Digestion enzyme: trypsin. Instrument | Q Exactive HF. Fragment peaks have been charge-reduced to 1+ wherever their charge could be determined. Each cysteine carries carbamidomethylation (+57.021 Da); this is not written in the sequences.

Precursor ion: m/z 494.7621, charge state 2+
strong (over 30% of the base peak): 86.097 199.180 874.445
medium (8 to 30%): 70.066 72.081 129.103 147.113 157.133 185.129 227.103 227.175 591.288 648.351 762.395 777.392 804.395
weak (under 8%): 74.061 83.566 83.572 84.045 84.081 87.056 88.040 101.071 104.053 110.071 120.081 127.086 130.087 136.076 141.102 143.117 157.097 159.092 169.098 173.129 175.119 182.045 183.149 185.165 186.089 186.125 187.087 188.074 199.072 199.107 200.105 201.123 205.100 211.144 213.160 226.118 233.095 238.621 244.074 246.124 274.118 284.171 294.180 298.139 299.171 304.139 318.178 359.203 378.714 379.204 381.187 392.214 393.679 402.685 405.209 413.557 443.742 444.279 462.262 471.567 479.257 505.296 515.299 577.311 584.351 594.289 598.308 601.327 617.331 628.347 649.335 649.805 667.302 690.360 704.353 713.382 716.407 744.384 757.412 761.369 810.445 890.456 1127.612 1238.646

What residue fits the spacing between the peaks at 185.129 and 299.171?
It works out to 114.042, which fits asparagine (N) (residue mass 114.043).

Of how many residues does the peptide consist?
The peptide is 9 residues long.

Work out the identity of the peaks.
86.097 = L/I immonium, 157.133 = a2, 129.103 = y1-H2O, 804.395 = y7, 591.288 = y5, 185.129 = b2, 72.081 = V immonium, 147.113 = y1, 299.171 = b3, 405.209 = y4, 130.087 = y1-NH3, 84.081 = K-NH3 immonium, 87.056 = N immonium, 690.360 = y6, 318.178 = y3, 159.092 = W immonium

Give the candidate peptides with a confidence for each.
IANVWSGNK
P(correct): 99%

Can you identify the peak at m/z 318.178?
The identity of the m/z 318.178 peak is y3: the last 3 residues (GNK), charge 1+.

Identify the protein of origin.
BRISC and BRCA1-A complex member 2 (MDH9.17, Q5XF81), residues 27 to 35; it is shared, with other genes numbering 2.

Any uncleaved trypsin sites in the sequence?
None were missed.

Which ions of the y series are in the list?
y1, y3, y4, y5, y6 and y7.